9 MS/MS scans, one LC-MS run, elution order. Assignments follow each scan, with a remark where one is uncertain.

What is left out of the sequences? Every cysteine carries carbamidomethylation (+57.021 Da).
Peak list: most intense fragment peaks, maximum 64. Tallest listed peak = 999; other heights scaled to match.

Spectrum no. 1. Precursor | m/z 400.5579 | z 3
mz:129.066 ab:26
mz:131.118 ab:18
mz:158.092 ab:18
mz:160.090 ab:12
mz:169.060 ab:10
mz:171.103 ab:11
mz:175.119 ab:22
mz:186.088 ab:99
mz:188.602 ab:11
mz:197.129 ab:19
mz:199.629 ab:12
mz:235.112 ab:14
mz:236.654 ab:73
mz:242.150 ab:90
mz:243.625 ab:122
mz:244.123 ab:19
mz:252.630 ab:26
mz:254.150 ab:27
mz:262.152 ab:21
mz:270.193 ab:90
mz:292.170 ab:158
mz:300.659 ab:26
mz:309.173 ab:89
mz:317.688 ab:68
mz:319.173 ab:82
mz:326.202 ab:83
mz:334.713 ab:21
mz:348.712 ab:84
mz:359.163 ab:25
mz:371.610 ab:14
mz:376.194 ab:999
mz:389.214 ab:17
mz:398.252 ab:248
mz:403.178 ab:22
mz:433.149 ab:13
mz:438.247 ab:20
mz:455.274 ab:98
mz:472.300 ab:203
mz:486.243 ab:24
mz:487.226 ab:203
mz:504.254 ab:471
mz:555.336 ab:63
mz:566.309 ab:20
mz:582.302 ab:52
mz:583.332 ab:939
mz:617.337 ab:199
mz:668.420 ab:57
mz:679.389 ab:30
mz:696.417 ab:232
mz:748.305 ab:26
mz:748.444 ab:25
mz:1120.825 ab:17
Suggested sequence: RLQGQLQGGSR 0.99
From protein: Conserved oligomeric Golgi complex subunit 5 (COG5, Q9UP83) | Species: Homo sapiens
Matched peaks:
158.09 y1-NH3
160.09 y3 2+
175.12 y1
186.09 internal QG
188.60 y4 2+
199.63 b3 2+
242.15 internal LQ
243.63 y5-H2O 2+
252.63 y5 2+
262.15 y2
270.19 b2
292.17 b5 2+
300.66 y6-NH3 2+
309.17 y6 2+
319.17 y3
348.71 b6 2+
376.19 y4
398.25 b3
438.25 b4-NH3
455.27 b4
486.24 y5-H2O
487.23 y5-NH3
504.25 y5
555.34 a5
566.31 b5-NH3
583.33 b5
617.34 y6
668.42 a6
679.39 b6-NH3
696.42 b6

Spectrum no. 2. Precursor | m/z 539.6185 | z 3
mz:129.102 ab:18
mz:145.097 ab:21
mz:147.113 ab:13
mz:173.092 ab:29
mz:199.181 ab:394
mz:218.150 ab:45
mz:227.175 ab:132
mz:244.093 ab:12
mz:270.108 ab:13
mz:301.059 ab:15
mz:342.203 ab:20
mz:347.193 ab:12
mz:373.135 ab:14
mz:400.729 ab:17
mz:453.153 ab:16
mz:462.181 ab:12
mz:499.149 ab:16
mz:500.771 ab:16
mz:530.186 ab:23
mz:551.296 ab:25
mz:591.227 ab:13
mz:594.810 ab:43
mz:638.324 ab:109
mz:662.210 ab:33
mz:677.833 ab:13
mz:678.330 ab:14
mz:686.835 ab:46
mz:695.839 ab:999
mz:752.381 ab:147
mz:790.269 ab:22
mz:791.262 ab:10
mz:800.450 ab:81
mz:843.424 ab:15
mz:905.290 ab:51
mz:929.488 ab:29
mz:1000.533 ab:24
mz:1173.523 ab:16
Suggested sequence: LIN(+0.98)SSTAEPVKEEAK 0.99
From protein: Receptor-type tyrosine-protein phosphatase alpha (PTPRA, P18433) | Species: Homo sapiens
Matched peaks:
129.10 y1-H2O
145.10 internal TA-CO
147.11 y1
173.09 internal TA
199.18 a2
218.15 y2
227.18 b2
342.20 b3
347.19 y3
400.73 y7 2+
500.77 y9 2+
551.30 y10 2+
594.81 y11 2+
638.32 y12 2+
686.84 y13-H2O 2+
695.84 y13 2+
752.38 y14 2+
800.45 y7
929.49 y8
1000.53 y9

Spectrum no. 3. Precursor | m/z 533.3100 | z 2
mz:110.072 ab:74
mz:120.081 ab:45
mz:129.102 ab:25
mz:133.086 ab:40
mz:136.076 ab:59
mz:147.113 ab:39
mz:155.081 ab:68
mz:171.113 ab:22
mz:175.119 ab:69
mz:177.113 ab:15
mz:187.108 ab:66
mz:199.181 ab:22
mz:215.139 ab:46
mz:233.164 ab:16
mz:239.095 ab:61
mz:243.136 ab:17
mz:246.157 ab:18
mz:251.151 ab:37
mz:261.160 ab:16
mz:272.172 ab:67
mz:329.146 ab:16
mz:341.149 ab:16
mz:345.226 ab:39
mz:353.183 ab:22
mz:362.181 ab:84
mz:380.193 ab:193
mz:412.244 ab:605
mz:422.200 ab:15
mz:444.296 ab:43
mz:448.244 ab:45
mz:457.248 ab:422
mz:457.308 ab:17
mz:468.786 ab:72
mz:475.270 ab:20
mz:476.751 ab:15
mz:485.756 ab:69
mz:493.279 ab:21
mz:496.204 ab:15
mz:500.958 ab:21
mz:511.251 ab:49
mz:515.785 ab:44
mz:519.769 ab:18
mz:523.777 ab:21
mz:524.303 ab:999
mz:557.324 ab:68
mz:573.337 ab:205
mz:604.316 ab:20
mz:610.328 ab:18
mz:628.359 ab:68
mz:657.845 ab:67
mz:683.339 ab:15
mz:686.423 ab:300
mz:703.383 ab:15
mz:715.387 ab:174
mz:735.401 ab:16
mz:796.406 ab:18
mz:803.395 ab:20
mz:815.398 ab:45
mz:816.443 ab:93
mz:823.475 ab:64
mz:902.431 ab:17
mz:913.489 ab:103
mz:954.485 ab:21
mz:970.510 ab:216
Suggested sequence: ELHLQ(+0.98)VVAR 0.90
From protein: Conserved oligomeric Golgi complex subunit 5 (COG5, Q9UP83) | Species: Homo sapiens
Matched peaks:
110.07 imm H
171.11 internal VA
175.12 y1
215.14 a2
243.14 b2
246.16 y2
251.15 internal LH
345.23 y3
362.18 b3-H2O
380.19 b3
412.24 y7 2+
444.30 y4
468.79 y8 2+
475.27 b4-H2O
493.28 b4
524.30 precursor-H2O 2+
573.34 y5
604.32 b5-H2O
686.42 y6
703.38 b6-H2O
823.48 y7

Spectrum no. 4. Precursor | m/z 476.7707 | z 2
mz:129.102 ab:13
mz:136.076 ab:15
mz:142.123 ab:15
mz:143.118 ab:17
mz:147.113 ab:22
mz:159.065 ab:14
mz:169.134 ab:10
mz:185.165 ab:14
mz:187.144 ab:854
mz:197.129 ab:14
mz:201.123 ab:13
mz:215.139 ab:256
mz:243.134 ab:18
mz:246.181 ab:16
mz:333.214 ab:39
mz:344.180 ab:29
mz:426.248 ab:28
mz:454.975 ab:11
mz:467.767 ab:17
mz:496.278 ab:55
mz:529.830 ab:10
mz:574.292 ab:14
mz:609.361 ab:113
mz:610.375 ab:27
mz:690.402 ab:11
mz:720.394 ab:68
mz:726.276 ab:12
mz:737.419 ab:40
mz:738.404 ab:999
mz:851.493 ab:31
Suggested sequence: TIQ(+0.98)LYSVK 0.99
From protein: Conserved oligomeric Golgi complex subunit 5 (COG5, Q9UP83) | Species: Homo sapiens
Matched peaks:
129.10 y1-H2O
136.08 imm Y
147.11 y1
187.14 a2
197.13 b2-H2O
215.14 b2
243.13 internal IQ(+0.98)
246.18 y2
333.21 y3
344.18 b3
426.25 y7 2+
467.77 precursor-H2O 2+
496.28 y4
609.36 y5
720.39 y6-H2O
738.40 y6
851.49 y7

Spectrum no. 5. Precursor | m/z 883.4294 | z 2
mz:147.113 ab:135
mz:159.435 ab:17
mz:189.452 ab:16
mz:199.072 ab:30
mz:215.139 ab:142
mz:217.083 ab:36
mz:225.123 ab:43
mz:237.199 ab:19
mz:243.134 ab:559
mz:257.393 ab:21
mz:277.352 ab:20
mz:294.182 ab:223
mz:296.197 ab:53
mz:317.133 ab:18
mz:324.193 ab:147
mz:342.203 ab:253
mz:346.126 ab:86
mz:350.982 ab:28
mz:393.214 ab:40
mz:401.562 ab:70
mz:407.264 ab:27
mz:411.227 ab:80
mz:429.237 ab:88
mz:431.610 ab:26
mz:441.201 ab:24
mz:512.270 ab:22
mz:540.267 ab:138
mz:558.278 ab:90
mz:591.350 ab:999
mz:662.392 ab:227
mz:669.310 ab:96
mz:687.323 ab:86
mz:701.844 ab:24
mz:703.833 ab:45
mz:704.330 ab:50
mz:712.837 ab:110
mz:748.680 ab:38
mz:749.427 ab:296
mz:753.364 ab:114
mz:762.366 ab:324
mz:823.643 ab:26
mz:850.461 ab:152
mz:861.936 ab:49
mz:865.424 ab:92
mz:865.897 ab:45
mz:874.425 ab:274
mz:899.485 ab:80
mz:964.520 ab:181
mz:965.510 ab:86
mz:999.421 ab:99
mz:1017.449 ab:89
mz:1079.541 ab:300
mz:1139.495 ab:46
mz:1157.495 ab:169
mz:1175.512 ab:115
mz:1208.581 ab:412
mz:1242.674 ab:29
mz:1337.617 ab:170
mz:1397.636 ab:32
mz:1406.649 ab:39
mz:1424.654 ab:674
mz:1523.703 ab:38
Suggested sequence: Q(+0.98)LVSEEDNTSAPSLFK 0.99
From protein: Conserved oligomeric Golgi complex subunit 1 (COG1, Q8WTW3) | Species: Homo sapiens
Matched peaks:
147.11 y1
199.07 internal SE-H2O
215.14 a2
217.08 internal SE
225.12 b2-H2O
243.13 b2
294.18 y2
324.19 b3-H2O
342.20 b3
346.13 internal SEE
407.26 y3
411.23 b4-H2O
429.24 b4
540.27 y10 2+
558.28 b5
591.35 y5
662.39 y6
669.31 y12 2+
687.32 b6
703.83 y13-H2O 2+
704.33 y13-NH3 2+
712.84 y13 2+
749.43 y7
753.36 y14-H2O 2+
762.37 y14 2+
850.46 y8
874.43 precursor-H2O 2+
964.52 y9
999.42 b9-H2O
1017.45 b9
1079.54 y10
1157.50 b11-H2O
1175.51 b11
1208.58 y11
1337.62 y12
1406.65 y13-H2O
1424.65 y13
1523.70 y14

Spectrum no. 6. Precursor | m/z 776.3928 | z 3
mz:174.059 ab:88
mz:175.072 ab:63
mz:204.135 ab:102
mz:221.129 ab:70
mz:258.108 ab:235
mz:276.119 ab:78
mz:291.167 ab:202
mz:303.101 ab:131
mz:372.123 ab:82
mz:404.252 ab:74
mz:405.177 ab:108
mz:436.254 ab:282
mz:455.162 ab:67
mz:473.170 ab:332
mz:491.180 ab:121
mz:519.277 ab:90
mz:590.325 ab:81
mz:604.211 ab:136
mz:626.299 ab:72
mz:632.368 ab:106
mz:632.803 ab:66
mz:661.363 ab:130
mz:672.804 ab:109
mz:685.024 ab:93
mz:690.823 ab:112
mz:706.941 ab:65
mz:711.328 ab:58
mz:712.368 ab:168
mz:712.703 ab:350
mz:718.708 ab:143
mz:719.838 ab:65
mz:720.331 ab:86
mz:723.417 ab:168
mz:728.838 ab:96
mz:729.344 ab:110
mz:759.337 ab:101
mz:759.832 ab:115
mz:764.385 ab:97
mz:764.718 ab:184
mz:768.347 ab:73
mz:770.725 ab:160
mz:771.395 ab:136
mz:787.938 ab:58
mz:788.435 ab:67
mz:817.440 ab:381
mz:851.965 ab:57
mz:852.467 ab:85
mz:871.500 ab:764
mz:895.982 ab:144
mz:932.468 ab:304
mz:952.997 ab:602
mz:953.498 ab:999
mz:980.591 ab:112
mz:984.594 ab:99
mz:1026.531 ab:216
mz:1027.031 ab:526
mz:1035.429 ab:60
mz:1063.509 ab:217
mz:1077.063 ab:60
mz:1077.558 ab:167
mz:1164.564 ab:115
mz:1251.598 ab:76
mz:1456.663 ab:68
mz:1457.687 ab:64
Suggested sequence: SSTFNSQ(+0.98)EPHNILPLASSQIR 0.75; else SSTFN(+0.98)SQEPHNILPLASSQIR 0.20
Too few site-determining ions to place the modification firmly.
From protein: Conserved oligomeric Golgi complex subunit 1 (COG1, Q8WTW3) | Species: Homo sapiens
Matched peaks for the first candidate:
175.07 b2
258.11 b3-H2O
276.12 b3
405.18 b4-H2O
436.25 y8 2+
590.33 y5
661.36 y6
719.84 b13-H2O 2+
720.33 b13-NH3 2+
723.42 y13 2+
728.84 b13 2+
729.34 b13 2+ isotope
770.73 precursor-NH3 3+
787.94 y14 2+
788.44 y14 2+ isotope
852.47 y15 2+
871.50 y8
895.98 y16 2+
953.00 y17 2+
953.50 y17 2+ isotope
984.59 y9
1026.53 y18 2+
1077.06 y19 2+
1456.66 b13

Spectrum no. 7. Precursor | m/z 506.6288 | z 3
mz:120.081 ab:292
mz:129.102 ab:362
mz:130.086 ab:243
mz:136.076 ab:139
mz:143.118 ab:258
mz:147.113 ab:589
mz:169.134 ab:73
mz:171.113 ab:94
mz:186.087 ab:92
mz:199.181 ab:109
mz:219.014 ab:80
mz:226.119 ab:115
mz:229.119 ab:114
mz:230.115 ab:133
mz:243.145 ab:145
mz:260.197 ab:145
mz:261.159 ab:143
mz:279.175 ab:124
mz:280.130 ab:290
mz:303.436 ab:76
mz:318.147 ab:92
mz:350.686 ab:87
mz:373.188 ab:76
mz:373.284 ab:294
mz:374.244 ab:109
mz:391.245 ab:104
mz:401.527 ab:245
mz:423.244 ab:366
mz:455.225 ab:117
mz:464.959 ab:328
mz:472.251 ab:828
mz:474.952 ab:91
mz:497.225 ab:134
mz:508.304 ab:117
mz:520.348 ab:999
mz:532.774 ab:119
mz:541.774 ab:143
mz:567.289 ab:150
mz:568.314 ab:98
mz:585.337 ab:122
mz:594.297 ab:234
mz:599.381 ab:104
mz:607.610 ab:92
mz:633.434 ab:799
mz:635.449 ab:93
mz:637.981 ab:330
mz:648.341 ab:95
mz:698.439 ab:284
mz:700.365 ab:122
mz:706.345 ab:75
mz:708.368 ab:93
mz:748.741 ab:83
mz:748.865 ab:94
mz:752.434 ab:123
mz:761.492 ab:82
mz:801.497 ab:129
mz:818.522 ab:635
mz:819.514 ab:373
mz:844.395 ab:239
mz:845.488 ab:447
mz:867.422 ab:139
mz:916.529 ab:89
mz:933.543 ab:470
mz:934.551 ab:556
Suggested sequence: NKTQIDGQLFLIK 0.99
From protein: Conserved oligomeric Golgi complex subunit 3 (COG3, Q96JB2) | Species: Homo sapiens
Matched peaks:
120.08 imm F
129.10 y1-H2O
130.09 y1-NH3
147.11 y1
186.09 internal GQ
226.12 b2-NH3
229.12 internal ID
230.12 internal TQ
243.15 b2
260.20 y2
261.16 internal LF
350.69 b6 2+
373.28 y3
374.24 internal LFL
455.23 b4-NH3
472.25 b4
520.35 y4
568.31 b5-NH3
585.34 b5
633.43 y5
700.37 b6
761.49 y6
818.52 y7
933.54 y8
934.55 y8 isotope

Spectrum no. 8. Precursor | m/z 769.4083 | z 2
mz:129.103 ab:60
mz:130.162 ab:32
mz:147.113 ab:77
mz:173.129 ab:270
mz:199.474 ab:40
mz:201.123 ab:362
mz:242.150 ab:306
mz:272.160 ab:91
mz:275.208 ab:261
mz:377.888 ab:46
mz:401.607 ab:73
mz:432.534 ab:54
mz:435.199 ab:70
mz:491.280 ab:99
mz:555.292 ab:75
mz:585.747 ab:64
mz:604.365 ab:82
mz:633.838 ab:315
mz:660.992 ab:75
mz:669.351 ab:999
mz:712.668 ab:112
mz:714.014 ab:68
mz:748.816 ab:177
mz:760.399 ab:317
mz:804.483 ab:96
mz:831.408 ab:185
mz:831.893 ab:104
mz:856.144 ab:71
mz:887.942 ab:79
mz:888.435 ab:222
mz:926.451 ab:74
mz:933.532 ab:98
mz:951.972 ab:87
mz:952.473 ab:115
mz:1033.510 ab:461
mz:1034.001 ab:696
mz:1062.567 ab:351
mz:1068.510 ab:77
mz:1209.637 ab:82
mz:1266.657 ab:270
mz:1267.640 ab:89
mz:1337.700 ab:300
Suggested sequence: SLAGFQ(+0.98)ESILTDKK 0.99
From protein: Conserved oligomeric Golgi complex subunit 7 (COG7, P83436) | Species: Homo sapiens
Matched peaks:
129.10 y1-H2O
147.11 y1
173.13 a2
201.12 b2
242.15 internal LAG
272.16 b3
275.21 y2
491.28 y4
604.37 y5
633.84 y11 2+
669.35 y12 2+
760.40 precursor-H2O 2+
804.48 y7
933.53 y8
1062.57 y9
1209.64 y10
1266.66 y11
1337.70 y12

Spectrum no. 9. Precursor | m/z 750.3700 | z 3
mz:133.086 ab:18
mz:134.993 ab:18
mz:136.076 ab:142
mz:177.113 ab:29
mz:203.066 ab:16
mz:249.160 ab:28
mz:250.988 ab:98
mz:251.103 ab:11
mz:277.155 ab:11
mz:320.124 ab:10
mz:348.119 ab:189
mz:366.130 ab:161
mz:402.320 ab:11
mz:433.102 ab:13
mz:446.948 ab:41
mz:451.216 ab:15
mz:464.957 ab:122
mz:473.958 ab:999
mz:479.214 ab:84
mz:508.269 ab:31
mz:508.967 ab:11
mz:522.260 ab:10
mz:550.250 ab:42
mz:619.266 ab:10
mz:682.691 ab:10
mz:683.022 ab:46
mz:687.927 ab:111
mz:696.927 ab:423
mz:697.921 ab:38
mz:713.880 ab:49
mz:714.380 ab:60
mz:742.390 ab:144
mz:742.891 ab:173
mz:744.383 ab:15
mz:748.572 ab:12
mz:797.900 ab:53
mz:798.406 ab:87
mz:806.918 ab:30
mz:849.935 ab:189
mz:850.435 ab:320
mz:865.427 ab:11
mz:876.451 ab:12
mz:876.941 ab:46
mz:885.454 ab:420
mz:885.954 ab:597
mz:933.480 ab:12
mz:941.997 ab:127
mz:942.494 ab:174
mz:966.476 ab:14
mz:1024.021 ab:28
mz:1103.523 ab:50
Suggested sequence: DSYIASQ(+0.98)GPLLHTIEDFWR 0.55; else DSYIASQGPLLHTIEDFWR via the M+1 peak 0.45
The 1 Da shift has two readings: isotope or deamidation.
From protein: Receptor-type tyrosine-protein phosphatase alpha (PTPRA, P18433) | Species: Homo sapiens
Matched peaks for the first candidate:
136.08 imm Y
203.07 b2
249.16 internal YI-CO
251.10 internal SY
277.16 internal YI
348.12 b3-H2O
366.13 b3
479.21 b4
508.27 y3
522.26 a5
550.25 b5
619.27 b6-H2O
713.88 y11 2+
714.38 y11 2+ isotope
742.39 y12 2+
742.89 y12 2+ isotope
797.90 y13-H2O 2+
798.41 y13-NH3 2+
806.92 y13 2+
850.44 y14 2+
865.43 y6
876.94 y15-H2O 2+
885.95 y15 2+
933.48 y16-H2O 2+
942.49 y16 2+
966.48 y7
1024.02 y17 2+
1103.52 y8

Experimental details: organism=Homo sapiens. The peptides come from proteins digested with trypsin. For these spectra the fragmentation method was HCD.